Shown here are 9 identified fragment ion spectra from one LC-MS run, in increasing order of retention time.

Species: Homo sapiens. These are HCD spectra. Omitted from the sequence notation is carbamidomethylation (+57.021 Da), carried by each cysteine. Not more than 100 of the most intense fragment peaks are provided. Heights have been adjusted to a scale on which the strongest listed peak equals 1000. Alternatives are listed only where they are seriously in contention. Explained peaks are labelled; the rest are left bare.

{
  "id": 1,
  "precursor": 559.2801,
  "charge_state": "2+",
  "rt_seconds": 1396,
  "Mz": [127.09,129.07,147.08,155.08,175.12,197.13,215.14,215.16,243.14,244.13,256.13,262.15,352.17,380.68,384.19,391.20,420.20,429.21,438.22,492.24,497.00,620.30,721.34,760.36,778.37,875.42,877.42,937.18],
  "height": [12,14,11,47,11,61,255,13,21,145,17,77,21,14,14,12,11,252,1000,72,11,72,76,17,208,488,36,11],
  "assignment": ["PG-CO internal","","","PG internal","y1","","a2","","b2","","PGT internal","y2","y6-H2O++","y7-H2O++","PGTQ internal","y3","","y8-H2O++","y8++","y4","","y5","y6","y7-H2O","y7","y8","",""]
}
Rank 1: Q[+0.9840]IPGTQTESR [0.99]

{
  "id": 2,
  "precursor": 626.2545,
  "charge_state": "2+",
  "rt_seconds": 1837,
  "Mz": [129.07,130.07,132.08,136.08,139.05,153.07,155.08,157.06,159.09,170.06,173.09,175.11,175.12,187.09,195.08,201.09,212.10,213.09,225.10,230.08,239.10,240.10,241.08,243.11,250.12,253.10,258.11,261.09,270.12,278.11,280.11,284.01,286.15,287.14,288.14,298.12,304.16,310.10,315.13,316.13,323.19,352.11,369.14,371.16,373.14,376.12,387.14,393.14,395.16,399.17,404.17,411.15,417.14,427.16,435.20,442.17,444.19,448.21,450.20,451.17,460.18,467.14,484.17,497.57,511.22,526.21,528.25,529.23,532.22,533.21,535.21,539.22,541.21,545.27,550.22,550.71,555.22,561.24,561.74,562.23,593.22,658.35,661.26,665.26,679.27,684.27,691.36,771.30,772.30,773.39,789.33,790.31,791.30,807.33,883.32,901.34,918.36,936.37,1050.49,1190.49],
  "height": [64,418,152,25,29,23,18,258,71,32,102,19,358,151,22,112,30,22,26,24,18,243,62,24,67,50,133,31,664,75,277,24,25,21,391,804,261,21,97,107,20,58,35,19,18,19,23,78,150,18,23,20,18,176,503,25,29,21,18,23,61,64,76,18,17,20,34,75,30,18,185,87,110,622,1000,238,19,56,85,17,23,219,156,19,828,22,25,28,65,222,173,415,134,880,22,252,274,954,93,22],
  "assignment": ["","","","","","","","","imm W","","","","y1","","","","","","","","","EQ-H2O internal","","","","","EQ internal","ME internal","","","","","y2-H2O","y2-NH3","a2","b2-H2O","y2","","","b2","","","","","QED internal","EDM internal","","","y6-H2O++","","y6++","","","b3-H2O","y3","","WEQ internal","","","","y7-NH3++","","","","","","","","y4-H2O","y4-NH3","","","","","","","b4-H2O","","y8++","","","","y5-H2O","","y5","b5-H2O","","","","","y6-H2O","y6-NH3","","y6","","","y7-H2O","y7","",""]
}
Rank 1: EWEQEDMER [0.99]

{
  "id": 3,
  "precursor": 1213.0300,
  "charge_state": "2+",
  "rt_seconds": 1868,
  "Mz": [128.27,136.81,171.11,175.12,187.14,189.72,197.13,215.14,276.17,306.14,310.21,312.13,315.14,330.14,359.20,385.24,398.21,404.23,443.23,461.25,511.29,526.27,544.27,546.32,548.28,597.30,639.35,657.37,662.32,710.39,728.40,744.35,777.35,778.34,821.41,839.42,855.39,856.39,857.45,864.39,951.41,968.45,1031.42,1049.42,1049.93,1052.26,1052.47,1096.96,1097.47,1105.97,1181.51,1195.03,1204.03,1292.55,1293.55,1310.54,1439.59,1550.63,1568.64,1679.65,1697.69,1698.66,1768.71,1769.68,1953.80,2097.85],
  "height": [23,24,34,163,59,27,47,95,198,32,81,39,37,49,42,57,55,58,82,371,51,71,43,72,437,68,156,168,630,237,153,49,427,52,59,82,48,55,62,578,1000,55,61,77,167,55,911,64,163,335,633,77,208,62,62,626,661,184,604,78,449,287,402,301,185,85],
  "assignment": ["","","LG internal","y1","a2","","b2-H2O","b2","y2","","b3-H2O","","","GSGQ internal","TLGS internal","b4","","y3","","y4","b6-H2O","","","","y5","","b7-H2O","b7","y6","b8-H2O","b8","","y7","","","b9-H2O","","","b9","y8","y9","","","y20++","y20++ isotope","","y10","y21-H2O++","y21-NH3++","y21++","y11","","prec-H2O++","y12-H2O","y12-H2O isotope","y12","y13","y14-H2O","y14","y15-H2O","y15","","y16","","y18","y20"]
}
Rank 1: LTLGSGQAEEEEETSSDNSGQTR [0.90]

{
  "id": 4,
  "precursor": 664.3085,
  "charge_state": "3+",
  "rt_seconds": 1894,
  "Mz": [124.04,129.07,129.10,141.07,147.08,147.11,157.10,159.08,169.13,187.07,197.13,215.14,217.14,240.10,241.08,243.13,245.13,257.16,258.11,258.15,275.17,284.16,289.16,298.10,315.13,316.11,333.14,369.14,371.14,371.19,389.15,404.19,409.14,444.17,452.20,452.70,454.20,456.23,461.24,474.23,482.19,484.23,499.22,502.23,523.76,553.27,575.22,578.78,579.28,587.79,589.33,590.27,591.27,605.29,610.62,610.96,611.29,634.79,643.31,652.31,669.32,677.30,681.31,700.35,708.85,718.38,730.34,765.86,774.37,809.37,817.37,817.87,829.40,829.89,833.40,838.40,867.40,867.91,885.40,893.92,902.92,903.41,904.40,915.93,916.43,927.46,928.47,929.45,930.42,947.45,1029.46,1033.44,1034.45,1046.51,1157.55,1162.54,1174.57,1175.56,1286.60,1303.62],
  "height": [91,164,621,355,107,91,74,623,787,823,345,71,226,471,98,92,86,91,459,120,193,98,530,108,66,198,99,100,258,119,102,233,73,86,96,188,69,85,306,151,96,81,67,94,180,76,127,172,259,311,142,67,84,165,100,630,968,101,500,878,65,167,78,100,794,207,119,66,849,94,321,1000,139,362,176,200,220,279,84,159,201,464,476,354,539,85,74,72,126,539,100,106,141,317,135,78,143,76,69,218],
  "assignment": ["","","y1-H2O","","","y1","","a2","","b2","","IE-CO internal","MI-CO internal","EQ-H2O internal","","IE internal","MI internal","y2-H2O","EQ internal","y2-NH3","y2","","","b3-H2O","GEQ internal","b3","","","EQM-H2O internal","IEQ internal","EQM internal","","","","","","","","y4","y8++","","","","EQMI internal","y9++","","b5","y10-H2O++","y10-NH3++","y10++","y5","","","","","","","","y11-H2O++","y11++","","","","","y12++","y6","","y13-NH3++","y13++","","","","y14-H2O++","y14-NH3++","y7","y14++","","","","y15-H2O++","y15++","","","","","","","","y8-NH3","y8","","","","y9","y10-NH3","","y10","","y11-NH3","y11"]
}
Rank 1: GEEQMIEQVNDEKGEQK [0.99]

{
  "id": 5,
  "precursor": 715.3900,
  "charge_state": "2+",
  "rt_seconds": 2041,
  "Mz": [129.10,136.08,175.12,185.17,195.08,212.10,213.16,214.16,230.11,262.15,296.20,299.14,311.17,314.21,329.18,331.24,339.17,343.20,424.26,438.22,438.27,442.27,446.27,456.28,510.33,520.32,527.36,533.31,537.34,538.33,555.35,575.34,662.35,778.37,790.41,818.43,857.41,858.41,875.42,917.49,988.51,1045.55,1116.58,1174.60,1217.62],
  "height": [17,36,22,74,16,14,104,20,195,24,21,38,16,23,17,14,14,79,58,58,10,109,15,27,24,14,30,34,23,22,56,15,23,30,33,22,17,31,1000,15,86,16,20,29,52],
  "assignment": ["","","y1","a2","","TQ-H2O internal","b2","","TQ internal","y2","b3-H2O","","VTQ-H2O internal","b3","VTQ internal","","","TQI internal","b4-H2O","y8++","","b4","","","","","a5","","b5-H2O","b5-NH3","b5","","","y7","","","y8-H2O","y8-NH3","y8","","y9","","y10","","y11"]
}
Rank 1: LVTQIPGTQTESR [0.99]
Taxon: Homo sapiens

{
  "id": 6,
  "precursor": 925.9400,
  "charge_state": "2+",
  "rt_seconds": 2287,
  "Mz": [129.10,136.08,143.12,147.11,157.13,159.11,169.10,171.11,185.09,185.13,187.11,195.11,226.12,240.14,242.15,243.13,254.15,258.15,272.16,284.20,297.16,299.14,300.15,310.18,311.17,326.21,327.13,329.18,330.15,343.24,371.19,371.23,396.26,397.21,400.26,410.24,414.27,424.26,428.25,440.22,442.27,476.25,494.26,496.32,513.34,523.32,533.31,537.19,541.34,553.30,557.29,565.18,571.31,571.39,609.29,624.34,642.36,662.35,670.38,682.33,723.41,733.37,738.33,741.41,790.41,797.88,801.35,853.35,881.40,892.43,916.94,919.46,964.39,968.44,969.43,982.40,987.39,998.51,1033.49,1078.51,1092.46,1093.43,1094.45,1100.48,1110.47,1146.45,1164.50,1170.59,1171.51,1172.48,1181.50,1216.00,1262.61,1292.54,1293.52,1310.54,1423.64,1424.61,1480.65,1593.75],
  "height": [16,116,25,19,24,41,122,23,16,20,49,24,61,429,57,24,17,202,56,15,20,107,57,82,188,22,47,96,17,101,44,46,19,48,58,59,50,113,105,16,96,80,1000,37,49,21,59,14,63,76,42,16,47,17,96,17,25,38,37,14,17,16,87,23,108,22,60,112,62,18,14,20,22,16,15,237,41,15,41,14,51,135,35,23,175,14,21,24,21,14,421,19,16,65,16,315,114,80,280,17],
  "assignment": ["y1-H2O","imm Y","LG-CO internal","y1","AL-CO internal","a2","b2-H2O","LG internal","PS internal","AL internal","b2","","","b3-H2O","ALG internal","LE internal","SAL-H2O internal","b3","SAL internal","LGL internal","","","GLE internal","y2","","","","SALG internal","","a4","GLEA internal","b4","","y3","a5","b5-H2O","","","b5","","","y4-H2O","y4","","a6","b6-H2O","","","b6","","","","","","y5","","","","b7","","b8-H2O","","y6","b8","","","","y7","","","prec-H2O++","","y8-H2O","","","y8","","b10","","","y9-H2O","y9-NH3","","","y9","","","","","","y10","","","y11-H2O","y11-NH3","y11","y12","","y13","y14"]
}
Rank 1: VSALGLEAQEDEDPSYK [0.99]

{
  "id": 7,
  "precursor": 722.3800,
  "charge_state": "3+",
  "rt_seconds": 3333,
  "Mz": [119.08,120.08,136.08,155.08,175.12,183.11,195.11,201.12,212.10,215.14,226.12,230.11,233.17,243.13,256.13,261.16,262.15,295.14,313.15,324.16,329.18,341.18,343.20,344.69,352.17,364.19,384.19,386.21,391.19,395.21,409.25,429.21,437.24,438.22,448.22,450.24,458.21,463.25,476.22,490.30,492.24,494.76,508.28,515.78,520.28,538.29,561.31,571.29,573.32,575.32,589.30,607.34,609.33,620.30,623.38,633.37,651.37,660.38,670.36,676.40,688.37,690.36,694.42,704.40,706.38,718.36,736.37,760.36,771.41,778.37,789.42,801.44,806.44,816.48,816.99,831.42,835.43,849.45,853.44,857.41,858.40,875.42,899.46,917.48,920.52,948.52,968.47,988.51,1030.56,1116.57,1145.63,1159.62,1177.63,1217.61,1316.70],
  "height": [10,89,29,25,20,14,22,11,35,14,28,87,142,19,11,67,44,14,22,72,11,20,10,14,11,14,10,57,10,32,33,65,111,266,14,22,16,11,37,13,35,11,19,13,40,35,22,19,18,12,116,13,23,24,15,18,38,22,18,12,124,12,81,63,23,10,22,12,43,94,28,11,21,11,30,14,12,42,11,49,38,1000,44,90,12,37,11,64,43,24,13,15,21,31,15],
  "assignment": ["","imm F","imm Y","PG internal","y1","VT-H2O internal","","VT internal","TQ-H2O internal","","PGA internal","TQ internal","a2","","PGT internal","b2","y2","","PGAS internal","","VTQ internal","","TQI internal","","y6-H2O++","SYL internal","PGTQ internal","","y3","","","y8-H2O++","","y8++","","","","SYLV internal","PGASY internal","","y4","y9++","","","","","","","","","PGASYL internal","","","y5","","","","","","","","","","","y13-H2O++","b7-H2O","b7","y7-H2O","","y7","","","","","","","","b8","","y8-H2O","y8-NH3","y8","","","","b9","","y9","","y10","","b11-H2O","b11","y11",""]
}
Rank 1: LFPGASYLVTQIPGTQTESR [0.99]
Taxon: Homo sapiens

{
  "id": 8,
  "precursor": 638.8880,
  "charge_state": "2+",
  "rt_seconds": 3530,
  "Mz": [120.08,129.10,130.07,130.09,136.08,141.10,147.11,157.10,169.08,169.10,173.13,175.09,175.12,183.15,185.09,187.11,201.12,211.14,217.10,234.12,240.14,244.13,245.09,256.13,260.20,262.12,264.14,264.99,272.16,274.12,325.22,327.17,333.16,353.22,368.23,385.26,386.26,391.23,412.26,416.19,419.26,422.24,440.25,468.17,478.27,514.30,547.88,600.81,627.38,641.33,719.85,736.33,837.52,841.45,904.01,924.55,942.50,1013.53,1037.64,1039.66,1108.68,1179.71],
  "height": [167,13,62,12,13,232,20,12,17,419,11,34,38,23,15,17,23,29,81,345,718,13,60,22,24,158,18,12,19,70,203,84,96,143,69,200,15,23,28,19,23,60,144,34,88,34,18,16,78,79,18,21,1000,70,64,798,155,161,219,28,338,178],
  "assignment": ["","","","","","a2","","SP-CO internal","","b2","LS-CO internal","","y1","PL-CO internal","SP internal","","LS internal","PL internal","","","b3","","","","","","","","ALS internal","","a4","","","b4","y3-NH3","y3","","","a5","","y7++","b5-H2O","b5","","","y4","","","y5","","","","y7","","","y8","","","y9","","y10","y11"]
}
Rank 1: PAALSPLLEPIR [0.99]
Taxon: Homo sapiens

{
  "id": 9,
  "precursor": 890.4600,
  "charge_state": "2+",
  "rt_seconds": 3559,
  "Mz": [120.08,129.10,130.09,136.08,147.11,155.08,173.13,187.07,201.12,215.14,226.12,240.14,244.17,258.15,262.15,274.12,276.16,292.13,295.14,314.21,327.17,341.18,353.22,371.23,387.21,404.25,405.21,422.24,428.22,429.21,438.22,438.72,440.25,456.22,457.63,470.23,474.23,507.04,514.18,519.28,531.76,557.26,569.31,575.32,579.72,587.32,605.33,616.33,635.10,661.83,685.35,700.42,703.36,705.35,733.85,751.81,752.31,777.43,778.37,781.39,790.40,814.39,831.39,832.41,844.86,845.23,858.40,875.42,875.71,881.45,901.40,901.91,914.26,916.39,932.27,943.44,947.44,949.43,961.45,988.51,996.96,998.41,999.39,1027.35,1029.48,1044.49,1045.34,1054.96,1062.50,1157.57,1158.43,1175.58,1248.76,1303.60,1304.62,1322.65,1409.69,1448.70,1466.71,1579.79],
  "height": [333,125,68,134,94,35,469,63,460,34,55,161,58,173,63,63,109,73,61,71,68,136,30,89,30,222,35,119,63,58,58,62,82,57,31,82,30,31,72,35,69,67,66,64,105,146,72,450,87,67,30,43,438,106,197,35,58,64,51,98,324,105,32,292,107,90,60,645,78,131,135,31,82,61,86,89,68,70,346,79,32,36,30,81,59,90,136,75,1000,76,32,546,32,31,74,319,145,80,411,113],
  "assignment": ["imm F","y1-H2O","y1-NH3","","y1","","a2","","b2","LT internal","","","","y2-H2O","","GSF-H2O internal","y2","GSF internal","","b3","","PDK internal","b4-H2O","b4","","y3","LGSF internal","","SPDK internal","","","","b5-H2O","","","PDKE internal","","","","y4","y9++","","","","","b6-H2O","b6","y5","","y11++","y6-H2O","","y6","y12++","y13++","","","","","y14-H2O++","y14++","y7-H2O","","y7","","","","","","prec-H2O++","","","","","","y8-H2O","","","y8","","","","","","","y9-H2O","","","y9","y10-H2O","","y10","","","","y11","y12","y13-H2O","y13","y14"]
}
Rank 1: SLLGSFLTEESPDKEK [0.99]
Taxon: Homo sapiens